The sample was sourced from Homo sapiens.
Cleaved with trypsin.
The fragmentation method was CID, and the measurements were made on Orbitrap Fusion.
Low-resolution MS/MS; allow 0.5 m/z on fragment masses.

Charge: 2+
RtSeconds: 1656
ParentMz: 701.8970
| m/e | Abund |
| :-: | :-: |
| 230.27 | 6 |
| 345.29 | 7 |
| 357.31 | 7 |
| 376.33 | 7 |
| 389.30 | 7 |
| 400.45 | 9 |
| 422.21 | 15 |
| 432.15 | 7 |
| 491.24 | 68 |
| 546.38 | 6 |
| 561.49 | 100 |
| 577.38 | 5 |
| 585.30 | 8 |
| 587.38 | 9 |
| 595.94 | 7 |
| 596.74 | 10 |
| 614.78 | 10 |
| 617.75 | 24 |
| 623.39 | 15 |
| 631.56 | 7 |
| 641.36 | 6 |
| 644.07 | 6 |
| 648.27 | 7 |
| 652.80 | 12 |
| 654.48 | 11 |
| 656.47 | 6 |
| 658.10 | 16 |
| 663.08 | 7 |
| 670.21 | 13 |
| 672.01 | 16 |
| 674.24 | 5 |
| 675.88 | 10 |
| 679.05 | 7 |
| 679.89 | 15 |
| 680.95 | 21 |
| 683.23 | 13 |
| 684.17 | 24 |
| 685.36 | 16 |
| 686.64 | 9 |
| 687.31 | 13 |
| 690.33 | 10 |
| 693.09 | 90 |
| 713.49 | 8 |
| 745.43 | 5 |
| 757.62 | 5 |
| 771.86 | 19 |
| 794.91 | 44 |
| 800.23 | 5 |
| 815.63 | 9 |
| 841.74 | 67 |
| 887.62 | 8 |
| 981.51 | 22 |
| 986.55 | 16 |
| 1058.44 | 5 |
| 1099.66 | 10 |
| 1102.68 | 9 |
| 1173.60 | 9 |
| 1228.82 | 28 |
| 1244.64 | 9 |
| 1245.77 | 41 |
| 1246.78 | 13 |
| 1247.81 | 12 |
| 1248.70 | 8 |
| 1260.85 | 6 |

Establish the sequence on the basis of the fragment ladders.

Since the precursor at m/z 701.8970 has charge 2+, its neutral mass is 1401.779 Da.

b series (read from the N-terminus; start 1.007, a proton):
b ion 713.49: +712.48 = a gap, left open
b ion 887.62: +174.13 = a gap consistent with S + S
b ion 986.55: +98.93 = V
b ion 1099.66: +113.11 = L/I
b ion 1228.82: +129.16 = E
Step from the final b ion to the whole peptide (MH+ - H2O): 155.96 = R

Combined: (712.48 Da)(174.13 Da)VLER. These steps give only the mass of each gap. Any L could be I.

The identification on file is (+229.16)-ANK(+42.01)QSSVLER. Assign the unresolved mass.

712.48: (+229.16)-ANK(+42.01)Q, 712.407 by calculation
174.13: SS, 174.064 by calculation
The whole peptide comes to 1401.778 Da, against 1401.779 measured.

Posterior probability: 0.99
Peaks accounted for: y(6) 690.33 | y(9) 1102.68 | b(4) 713.49 | b(6) 887.62 | b(7) 986.55 | b(8) 1099.66 | b(9) 1228.82 | precursor-H2O^2+ 693.09